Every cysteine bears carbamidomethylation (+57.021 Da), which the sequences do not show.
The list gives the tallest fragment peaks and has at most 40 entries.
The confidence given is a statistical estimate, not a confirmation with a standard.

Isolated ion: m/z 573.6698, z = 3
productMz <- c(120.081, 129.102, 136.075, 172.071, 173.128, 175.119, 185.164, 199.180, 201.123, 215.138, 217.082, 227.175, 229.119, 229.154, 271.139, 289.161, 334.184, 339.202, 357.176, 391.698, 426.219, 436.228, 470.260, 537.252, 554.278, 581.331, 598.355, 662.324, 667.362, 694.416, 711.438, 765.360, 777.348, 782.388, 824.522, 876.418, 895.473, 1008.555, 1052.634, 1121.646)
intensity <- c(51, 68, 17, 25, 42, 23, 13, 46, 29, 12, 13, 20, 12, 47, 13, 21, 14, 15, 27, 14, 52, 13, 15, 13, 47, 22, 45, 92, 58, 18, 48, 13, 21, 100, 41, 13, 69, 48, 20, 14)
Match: KLENLLLLDLQHNR
P(correct): 99%
Monoisotopic mass: 1717.9839 Da | Precursor mass error: +2.1 ppm | Share of listed intensity explained: 65% | Bonds covered: 9 of 13 | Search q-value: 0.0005 | Species: Homo sapiens | Specificity: one end was not made by the enzyme
Peak annotations:
- 782.388: y6
- 895.473: y7
- 667.362: y5
- 426.219: y3
- 1008.555: y8
- 711.438: b6
- 554.278: y4
- 199.180: int(LL-CO)
- 598.355: b5
- 824.522: b7
- 201.123: int(LD-CO)
- 357.176: int(LEN)
- 175.119: y1
- 581.331: b5-NH3
- 289.161: y2
- 1052.634: b9
- 227.175: int(LL)
- 694.416: b6-NH3
- 470.260: int(LENL)
- 334.184: y5++
- 391.698: y6++
- 1121.646: y9
- 765.360: y6-NH3
- 537.252: y4-NH3
- 229.119: int(LD)

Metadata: The sample was taken from Homo sapiens. The sample: material: healthy skin; clinical group: healthy volunteer. Enzyme used for proteolysis: trypsin. Run on Q Exactive, fragmented with HCD.